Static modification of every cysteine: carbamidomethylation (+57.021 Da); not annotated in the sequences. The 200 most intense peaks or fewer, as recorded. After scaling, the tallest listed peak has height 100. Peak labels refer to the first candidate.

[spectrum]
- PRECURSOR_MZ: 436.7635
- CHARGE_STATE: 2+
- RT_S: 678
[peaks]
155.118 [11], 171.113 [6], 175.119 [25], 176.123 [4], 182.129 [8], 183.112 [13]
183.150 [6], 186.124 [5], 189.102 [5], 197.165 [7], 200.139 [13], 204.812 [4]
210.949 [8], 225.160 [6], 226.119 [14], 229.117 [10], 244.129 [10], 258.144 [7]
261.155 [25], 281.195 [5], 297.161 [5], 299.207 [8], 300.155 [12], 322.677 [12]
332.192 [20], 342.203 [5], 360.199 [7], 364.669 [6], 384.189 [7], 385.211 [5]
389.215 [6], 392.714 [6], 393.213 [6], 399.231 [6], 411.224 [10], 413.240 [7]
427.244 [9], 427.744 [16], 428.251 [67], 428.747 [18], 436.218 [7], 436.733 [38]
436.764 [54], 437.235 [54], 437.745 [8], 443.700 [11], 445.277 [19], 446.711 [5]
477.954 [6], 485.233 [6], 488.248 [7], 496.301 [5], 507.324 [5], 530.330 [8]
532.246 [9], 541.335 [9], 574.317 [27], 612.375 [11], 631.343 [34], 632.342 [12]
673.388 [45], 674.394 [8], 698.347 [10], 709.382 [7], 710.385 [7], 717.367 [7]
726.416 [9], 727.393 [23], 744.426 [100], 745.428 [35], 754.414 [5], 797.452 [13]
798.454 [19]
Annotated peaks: 171.11 is int AV, 182.13 is b2-H2O, 183.11 is b2-NH3, 200.14 is b2, 229.12 is int VE, 244.13 is y2-NH3, 261.16 is y2, 281.20 is b3-H2O, 299.21 is b3, 300.16 is int AVE, 332.19 is y3, 342.20 is int VEI, 411.22 is b4-NH3, 413.24 is int AVEI, 428.25 is b4, 436.76 is parent++, 445.28 is y4, 541.34 is b5, 574.32 is y5, 612.38 is b6, 673.39 is y6, 674.39 is y6 M+1, 709.38 is b7-NH3, 726.42 is b7, 727.39 is y7-NH3, 744.43 is y7, 745.43 is y7 M+1
First choice: KAVEIANK [almost certain, 99%]
Modified residues: none | Formula: C38H69N11O12 | Calculated monoisotopic mass: 871.5127 Da | Precursor mass error: -0.3 ppm | Backbone bonds with an ion: 7 of 7 | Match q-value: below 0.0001 | Protein's organism: Aquifex aeolicus | Observed mass: 871.512 Da | Stretches of unproven order: none

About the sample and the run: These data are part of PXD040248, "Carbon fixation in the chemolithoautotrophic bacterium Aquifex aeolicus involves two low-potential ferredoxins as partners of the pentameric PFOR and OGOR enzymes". Taxon: Aquifex aeolicus. The sample: strain: VF5; material: cells; medium: SME mineral medium with H2/CO2 and thiosulfate; time: late exponential phase; extract: soluble fraction. Enzyme: trypsin. MS instrument: Q Exactive | fragmentation: HCD.